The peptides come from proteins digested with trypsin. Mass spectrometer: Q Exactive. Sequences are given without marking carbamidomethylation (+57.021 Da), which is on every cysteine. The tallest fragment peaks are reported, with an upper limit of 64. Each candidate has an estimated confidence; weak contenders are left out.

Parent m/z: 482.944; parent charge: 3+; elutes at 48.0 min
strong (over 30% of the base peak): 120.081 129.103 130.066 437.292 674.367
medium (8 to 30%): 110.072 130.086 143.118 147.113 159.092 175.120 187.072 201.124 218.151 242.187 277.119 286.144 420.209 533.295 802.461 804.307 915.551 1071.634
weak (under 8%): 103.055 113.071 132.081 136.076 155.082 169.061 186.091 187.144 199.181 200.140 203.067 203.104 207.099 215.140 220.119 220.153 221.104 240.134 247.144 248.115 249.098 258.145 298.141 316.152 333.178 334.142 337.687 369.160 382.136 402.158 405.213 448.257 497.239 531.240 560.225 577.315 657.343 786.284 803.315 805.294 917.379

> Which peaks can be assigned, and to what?
imm. F 120.081, y1+ 175.120, b2+ 247.144, internal FEG 334.142, y6++ 337.687, y5+ 577.315, y6-NH3+ 657.343, y6+ 674.367, y7+ 802.461, y8+ 915.551, y10+ 1071.634

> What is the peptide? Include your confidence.
- VFEGVLKPGMTIR, firm, 99%